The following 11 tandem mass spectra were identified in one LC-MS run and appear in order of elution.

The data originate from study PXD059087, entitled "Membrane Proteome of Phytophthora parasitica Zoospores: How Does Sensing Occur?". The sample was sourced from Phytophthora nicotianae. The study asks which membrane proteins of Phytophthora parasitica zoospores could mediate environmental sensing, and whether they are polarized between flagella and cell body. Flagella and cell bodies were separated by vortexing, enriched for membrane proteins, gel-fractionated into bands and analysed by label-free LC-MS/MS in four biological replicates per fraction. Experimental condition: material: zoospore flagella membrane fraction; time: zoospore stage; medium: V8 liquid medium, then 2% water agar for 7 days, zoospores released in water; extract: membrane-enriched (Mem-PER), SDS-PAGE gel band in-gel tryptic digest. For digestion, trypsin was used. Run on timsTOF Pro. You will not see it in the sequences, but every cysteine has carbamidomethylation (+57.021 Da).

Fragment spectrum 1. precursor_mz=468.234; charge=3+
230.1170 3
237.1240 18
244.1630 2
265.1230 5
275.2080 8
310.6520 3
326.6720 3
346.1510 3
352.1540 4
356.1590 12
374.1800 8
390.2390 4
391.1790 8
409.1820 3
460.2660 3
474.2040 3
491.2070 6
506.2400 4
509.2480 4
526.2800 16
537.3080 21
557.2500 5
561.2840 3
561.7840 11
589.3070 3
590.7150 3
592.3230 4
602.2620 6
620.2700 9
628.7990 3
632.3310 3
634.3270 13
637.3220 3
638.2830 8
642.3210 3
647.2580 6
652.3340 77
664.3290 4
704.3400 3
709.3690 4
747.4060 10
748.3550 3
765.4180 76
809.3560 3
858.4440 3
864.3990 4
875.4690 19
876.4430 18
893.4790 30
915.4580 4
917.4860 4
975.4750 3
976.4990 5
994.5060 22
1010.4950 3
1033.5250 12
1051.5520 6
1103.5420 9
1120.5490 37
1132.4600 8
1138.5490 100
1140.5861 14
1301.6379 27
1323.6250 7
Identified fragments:
mz,ion
275.21,y2 +KK
390.24,y3 +D
537.31,y4 +F
652.33,y5 +D
326.67,y5^2
765.42,y6 +I
893.48,y7 +Q
1051.55,y9 +GT
526.28,y9^2
1301.64,y11 +YS
265.12,b2 +TY
352.15,b3 +S
638.28,b6 +GTQ
628.80,b11^2
634.33,y5-H2O
747.41,y6-H2O
875.47,y7-H2O
876.44,y7-NH3
561.28,y10-NH3^2
642.32,y11-H2O^2
620.27,b6-H2O
237.12,a2
230.12,internal-TQ
Candidate peptides:
1. TYSGTQIDFDKK	99%
PTMs: none
Measured neutral mass: 1401.680 Da

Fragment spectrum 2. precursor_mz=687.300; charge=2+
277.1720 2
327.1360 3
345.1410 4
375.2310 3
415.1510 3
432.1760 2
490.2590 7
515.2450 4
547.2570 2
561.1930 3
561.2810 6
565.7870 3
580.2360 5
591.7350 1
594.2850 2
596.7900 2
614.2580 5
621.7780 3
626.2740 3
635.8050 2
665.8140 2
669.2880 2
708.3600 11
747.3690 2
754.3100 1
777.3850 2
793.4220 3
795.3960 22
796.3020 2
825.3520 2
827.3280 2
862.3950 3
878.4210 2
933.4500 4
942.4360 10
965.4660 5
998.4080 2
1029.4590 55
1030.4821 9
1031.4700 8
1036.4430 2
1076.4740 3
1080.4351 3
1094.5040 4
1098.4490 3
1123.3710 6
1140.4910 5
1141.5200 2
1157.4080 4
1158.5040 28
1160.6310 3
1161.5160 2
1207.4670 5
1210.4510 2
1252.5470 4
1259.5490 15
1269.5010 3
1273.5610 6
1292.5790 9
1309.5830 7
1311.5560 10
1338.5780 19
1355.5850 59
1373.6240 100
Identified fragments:
mz,ion
375.23,y3 +VEK
490.26,y4 +D
561.28,y5 +A
708.36,y6 +F
795.40,y7 +S
942.44,y8 +M[Oxidation]
1029.46,y9 +S
515.25,y9^2
1158.50,y10 +E
1259.55,y11 +T
345.14,b3 +NTE
432.18,b4 +S
1098.45,b10
777.39,y7-H2O
965.47,y9-CH4SO
1094.50,y10-CH4SO
1140.49,y10-H2O
621.78,y11-NH3^2
327.14,b3-H2O
415.15,b4-NH3
561.19,b5-H2O
796.30,b7-NH3
1080.44,b10-H2O
1210.45,b11-NH3
Candidate peptides:
1. NTESM[Oxidation]SFADVEK	99%
PTMs: oxidation on M5
Measured neutral mass: 1372.585 Da

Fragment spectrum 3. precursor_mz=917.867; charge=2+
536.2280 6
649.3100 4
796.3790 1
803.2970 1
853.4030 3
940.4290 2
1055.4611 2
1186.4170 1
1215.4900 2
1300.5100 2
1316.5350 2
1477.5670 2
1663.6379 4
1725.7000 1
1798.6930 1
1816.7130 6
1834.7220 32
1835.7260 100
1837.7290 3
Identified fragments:
mz,ion
536.23,y5
649.31,y6 +I
796.38,y7 +F
853.40,y8 +G
940.43,y9 +S
1055.46,y10 +D
1215.49,y11 +C
1316.54,y12 +T
1186.42,b11
1834.72,p
Candidate peptides:
1. ATGECTCDSGFIGSGCR	90%
PTMs: only the fixed ones
Measured neutral mass: 1833.719 Da

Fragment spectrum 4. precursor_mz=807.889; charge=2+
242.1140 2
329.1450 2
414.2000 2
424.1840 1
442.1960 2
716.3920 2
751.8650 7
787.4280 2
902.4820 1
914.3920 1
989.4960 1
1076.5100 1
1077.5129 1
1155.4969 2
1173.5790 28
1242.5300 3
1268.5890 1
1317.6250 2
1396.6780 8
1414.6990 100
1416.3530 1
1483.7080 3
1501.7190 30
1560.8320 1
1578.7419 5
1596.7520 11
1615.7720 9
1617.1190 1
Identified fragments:
mz,ion
716.39,y6
787.43,y7 +A
989.50,y9 +SD
1076.51,y10 +S
1173.58,y11 +P
1317.63,y13 +GS
1414.70,y14 +P
1501.72,y15 +S
442.20,b5
1155.50,b12
1396.68,y14-H2O
1483.71,y15-H2O
424.18,b5-H2O
414.20,a5
242.11,internal-SPG
329.15,internal-QEA
1077.51,y10 iso1
Candidate peptides:
1. [Acetyl]-ASPGSPSSDAQQEAIK	99%
PTMs: acetylation on the N-terminus
Measured neutral mass: 1613.763 Da

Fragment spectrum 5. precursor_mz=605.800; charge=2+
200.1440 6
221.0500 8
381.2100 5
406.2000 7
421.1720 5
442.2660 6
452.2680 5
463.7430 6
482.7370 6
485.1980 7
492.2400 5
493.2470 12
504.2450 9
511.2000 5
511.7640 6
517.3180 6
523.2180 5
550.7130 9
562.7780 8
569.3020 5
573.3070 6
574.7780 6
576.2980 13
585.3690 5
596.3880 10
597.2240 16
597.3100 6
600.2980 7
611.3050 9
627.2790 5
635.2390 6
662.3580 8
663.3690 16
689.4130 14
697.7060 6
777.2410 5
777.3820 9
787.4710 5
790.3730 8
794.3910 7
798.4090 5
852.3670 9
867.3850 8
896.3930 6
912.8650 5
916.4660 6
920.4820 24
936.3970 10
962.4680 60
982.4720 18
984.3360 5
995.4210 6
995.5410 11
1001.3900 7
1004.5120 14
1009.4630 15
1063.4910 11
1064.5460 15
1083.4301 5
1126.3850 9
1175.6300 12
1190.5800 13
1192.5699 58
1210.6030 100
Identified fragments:
mz,ion
576.30,y5
962.47,y9
421.17,b4
Candidate peptides:
1. FTGDTIAVACR	90%
PTMs: only the fixed ones
Measured neutral mass: 1209.585 Da

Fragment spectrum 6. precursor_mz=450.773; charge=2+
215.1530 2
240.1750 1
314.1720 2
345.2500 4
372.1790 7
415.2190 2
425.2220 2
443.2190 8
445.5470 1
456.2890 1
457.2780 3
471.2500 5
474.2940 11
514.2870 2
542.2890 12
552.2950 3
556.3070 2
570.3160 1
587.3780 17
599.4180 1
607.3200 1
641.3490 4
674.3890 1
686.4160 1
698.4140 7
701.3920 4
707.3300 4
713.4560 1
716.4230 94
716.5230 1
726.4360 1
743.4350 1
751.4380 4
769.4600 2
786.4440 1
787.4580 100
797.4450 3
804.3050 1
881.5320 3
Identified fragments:
mz,ion
345.25,y3 +VVK
474.29,y4 +E
587.38,y5 +L
716.42,y6 +E
787.46,y7 +A
314.17,b3 +LAE
698.41,y6-H2O
372.18,internal-ELE
471.25,internal-ELEV
Candidate peptides:
1. LAELEVVK	99%
PTMs: none
Measured neutral mass: 899.531 Da

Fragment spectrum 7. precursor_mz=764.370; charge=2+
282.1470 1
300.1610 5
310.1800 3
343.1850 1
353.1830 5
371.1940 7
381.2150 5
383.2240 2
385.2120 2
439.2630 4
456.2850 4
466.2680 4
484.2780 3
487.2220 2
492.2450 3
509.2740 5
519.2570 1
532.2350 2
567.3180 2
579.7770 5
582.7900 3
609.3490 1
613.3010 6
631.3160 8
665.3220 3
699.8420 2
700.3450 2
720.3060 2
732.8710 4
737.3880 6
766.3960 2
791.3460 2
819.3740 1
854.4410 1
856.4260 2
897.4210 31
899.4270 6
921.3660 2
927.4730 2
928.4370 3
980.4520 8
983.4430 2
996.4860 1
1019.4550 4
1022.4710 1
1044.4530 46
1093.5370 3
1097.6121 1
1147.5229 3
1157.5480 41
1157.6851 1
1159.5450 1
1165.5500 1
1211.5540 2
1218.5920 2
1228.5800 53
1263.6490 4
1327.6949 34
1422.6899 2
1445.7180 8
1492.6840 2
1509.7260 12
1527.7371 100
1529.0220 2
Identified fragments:
mz,ion
310.18,y2 +YK
381.22,y3 +A
509.27,y4 +Q
737.39,y6 +EV
897.42,y7 +C
1044.45,y8 +M[Oxidation]
1157.55,y9 +L
1228.58,y10 +A
699.84,y12^2 +AV
300.16,b3 +EAV
371.19,b4 +A
484.28,b5 +L
631.32,b6 +M[Oxidation]
791.35,b7 +C
1019.46,b9 +EV
1147.52,b10 +Q
492.25,y4-NH3
980.45,y8-CH4SO
1093.54,y9-CH4SO
1211.55,y10-NH3
1263.65,y11-CH4SO
282.15,b3-H2O
353.18,b4-H2O
466.27,b5-H2O
567.32,b6-CH4SO
613.30,b6-H2O
456.29,a5
700.35,y12^2 iso1
Candidate peptides:
1. EAVALM[Oxidation]CEVQAYK	99%
PTMs: oxidation on M6
Measured neutral mass: 1526.725 Da

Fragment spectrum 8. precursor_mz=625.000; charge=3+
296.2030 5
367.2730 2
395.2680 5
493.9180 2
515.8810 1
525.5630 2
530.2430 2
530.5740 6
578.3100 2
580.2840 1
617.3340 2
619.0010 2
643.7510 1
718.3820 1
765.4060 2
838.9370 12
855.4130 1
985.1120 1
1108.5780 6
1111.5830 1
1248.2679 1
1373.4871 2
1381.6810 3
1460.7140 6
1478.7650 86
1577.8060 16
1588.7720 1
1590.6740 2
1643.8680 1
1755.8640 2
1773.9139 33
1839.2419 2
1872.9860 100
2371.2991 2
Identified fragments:
mz,ion
617.33,y5
718.38,y6 +T
1108.58,y10
1381.68,y13 +GTD
1577.81,y15 +VP
838.94,y16^2 +V
1773.91,y17 +P
296.20,b3 +VPV
395.27,b4 +V
765.41,b8
578.31,b12^2
1460.71,y14-H2O
367.27,a4
619.00,p-H2O^3
1872.99,p
Candidate peptides:
1. VPVVPGTDGPVHTLEEAR	90%
PTMs: none
Measured neutral mass: 1871.978 Da

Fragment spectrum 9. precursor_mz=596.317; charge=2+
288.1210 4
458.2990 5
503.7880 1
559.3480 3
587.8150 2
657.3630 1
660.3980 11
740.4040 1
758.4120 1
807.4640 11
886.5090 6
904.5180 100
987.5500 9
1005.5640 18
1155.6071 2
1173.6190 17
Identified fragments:
mz,ion
458.30,y4
559.35,y5 +T
660.40,y6 +T
807.46,y7 +F
904.52,y8 +P
1005.56,y9 +T
288.12,b3 +DAT
886.51,y8-H2O
987.55,y9-H2O
657.36,internal-PFTTPL
Candidate peptides:
1. DATPFTTPLTK	99%
PTMs: none
Measured neutral mass: 1190.619 Da

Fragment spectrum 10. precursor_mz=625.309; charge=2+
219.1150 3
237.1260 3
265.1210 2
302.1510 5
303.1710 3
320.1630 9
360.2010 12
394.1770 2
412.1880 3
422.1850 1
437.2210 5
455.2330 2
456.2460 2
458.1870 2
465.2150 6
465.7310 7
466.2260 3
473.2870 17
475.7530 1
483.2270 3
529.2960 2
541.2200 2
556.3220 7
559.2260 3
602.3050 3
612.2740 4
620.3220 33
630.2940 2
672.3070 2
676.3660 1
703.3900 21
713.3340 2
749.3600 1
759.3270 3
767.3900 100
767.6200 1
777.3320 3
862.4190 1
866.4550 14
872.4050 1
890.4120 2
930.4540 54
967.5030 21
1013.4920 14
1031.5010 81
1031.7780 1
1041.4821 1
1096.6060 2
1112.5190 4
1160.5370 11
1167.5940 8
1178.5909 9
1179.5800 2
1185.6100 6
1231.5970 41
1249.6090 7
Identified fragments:
mz,ion
360.20,y4
473.29,y5 +L
620.32,y6 +M[Oxidation]
767.39,y7 +F
930.45,y8 +Y
465.73,y8^2
1031.50,y9 +T
219.12,b2 +AF
320.16,b3 +T
483.23,b4 +Y
630.29,b5 +F
777.33,b6 +M[Oxidation]
890.41,b7 +L
556.32,y6-CH4SO
703.39,y7-CH4SO
866.46,y8-CH4SO
967.50,y9-CH4SO
1013.49,y9-H2O
302.15,b3-H2O
465.22,b4-H2O
713.33,b6-CH4SO
759.33,b6-H2O
872.41,b7-H2O
455.23,a4
602.31,a5
862.42,a7
1249.61,p
237.13,internal-TY-CO
265.12,internal-TY
394.18,internal-FTY-H2O
412.19,internal-FTY
559.23,internal-TYFM[Oxidation]
Candidate peptides:
1. AFTYFM[Oxidation]LGGAR	99%
PTMs: oxidation on M6
Measured neutral mass: 1248.603 Da

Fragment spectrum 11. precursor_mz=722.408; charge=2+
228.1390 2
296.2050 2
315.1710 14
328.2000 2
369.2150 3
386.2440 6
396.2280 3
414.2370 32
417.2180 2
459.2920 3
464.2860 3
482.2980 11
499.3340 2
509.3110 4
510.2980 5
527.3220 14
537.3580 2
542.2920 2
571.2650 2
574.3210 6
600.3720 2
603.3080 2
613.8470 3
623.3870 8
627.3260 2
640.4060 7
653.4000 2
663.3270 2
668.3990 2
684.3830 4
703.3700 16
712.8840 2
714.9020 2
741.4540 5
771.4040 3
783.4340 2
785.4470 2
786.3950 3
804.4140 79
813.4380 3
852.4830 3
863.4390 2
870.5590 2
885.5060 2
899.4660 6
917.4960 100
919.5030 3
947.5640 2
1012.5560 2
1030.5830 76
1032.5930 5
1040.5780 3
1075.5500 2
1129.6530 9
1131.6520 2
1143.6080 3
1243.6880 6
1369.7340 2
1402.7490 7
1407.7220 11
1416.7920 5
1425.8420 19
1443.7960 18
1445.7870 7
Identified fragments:
mz,ion
459.29,y4
574.32,y5 +D
703.37,y6 +E
804.41,y7 +T
917.50,y8 +L
1030.58,y9 +L
1129.65,y10 +V
1243.69,y11 +N
315.17,b3 +SLN
414.24,b4 +V
527.32,b5 +L
640.41,b6 +L
741.45,b7 +T
328.20,y3-H2O
396.23,b4-H2O
509.31,b5-H2O
510.30,b5-NH3
852.48,b8-H2O
386.24,a4
Candidate peptides:
1. SLNVLLTEDLQAK	99%
PTMs: none
Measured neutral mass: 1442.801 Da